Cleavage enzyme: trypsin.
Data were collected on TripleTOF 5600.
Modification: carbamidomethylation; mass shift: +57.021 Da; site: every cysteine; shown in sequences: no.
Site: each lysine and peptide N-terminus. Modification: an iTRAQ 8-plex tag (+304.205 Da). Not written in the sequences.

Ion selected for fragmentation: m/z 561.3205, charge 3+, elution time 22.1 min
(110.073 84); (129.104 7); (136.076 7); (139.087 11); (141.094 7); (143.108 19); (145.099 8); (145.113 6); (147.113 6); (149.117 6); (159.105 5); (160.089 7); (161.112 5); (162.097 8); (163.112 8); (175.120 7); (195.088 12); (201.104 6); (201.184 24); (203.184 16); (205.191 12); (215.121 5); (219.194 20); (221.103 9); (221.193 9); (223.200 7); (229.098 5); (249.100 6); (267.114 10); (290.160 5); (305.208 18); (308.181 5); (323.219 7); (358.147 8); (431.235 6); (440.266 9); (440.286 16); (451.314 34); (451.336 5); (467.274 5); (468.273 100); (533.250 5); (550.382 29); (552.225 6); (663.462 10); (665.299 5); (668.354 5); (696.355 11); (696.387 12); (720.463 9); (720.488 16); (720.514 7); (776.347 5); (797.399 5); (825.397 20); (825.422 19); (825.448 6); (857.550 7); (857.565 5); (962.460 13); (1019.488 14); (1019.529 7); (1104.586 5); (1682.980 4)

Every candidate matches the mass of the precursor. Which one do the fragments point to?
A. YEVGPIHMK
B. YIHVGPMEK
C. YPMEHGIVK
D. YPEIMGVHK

C: YPMEHGIVK. b and y ions matched in the spectrum: 3 for A, 2 for B, 9 for C and 2 for D.

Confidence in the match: almost certain, 99%
Peak assignments: y1 451.314; y2 550.382; y3 663.462; y4 720.488; y5 857.550; b1 468.273; b3 696.355; b4 825.422; b5 962.460; b6 1019.488; a1 440.286; HG internal 195.088; PM-28 internal 201.104; PM internal 229.098; PMEHGI internal 665.299; imm(H) 110.073; imm(Y) 136.076; whole tag 305.208